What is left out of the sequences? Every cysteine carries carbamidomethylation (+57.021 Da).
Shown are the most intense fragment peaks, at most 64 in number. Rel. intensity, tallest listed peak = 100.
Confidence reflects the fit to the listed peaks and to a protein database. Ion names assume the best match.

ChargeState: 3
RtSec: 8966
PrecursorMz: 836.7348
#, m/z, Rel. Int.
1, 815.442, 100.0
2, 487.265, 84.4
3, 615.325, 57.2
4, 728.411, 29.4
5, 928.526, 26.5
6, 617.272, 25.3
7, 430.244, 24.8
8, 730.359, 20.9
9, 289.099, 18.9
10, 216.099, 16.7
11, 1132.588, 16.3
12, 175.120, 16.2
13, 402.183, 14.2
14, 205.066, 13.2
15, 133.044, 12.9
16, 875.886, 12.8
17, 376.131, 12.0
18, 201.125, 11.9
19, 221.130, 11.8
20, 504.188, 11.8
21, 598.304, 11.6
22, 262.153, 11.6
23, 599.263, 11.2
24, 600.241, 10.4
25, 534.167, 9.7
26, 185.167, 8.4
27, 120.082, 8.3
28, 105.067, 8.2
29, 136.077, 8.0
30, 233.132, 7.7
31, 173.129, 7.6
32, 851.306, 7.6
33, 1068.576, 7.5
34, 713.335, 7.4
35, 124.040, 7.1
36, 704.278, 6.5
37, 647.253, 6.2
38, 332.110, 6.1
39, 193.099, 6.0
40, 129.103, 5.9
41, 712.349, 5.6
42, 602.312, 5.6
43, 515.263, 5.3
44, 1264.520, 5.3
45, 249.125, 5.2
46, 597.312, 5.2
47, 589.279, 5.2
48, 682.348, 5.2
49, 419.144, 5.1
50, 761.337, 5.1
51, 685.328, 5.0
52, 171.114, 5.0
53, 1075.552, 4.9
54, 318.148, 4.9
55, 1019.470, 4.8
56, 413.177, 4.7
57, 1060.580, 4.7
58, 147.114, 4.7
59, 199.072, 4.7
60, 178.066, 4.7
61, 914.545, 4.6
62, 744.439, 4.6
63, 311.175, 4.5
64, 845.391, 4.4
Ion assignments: 175.12 y1 +R; 262.15 y2 +S; 430.24 y4 +PA; 487.27 y5 +G; 615.33 y6 +Q; 728.41 y7 +I; 815.44 y8 +S; 928.53 y9 +I; 1132.59 y11 +GM[+15.9949]; 216.10 b2 +SQ; 376.13 b3 +C; 504.19 b4 +Q; 617.27 b5 +L; 730.36 b6 +I; 845.39 b7 +D; 597.31 y6-H2O; 598.30 y6-NH3; 199.07 b2-NH3; 599.26 b5-H2O; 712.35 b6-H2O; 713.34 b6-NH3; 589.28 a5; 171.11 int LG; 173.13 int IS-CO; 201.13 int IS; 205.07 int GM[+15.9949]; 289.10 int QC; 318.15 int LGM[+15.9949]; 332.11 int SED; 402.18 int CQL; 419.14 int DSSE; 133.04 Imm-C(cam)
Assignment: SQCQLIDSSEDLGM[+15.9949]ISIQGPASR
Probability: 99%
Other possibilities: none
PTMs: oxidation on M14
Formula: C101H170N30O40S2
Theoretical neutral mass: 2507.1632 Da
Mass error: +7.7 ppm
Share of listed intensity explained: 74%
Bonds covered: 15 of 22
Taxon: Homo sapiens
Measured neutral mass: 2507.183 Da
Order taken from the database: S1-Q2, S8-L12, G13-M14, P20-A21

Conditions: Organism of origin: Homo sapiens. Sample details: method: Q Exactive, LC-MS/MS. The digestion used trypsin. The technique used to fragment the peptides was HCD.